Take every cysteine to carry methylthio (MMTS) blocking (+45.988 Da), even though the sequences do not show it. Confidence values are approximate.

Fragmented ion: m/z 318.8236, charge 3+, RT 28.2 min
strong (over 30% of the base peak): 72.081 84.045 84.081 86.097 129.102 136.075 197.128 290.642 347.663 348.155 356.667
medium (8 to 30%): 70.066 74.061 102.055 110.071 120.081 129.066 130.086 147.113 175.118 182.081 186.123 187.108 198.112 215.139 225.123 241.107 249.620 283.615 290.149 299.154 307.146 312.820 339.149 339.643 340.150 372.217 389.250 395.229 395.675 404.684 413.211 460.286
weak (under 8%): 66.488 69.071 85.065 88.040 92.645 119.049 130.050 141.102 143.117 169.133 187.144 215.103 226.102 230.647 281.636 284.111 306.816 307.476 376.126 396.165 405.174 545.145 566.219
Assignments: imm(V) at 72.081; y1^2+ at 74.061; imm(E-18) at 84.045; imm(K-17) at 84.081; imm(L/I) at 86.097; a1 at 102.055; y1-18 at 129.102; y1-17 at 130.086; y1 at 147.113; a2 at 215.139; b2-18 at 225.123; y5^2+ at 230.647; prec-18^3+ at 312.820; y7-18^2+ at 347.663; y7-17^2+ at 348.155; y7^2+ at 356.667; y4-17 at 372.217; y4 at 389.250; b8-18^2+ at 395.675; b8-17^2+ at 396.165; b8^2+ at 404.684; y8^2+ at 413.211; y5 at 460.286; b5 at 566.219
Possible sequences:
- EIDVAGGKK, carrying a calcium ion in place of two protons (+37.947 Da) at an undetermined site (confidence 90%)
Protein: Small ribosomal subunit protein eS7A (RPS7A, P26786)
Protein's organism: Saccharomyces cerevisiae
Observed mass: 953.449 Da

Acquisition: This one is from Saccharomyces cerevisiae. Recorded for this sample: material: whole cell lysate, affinity pulldown eluate; medium: YPD; time: mid-exponential phase. Protease: trypsin. Instrument of acquisition: Q Exactive.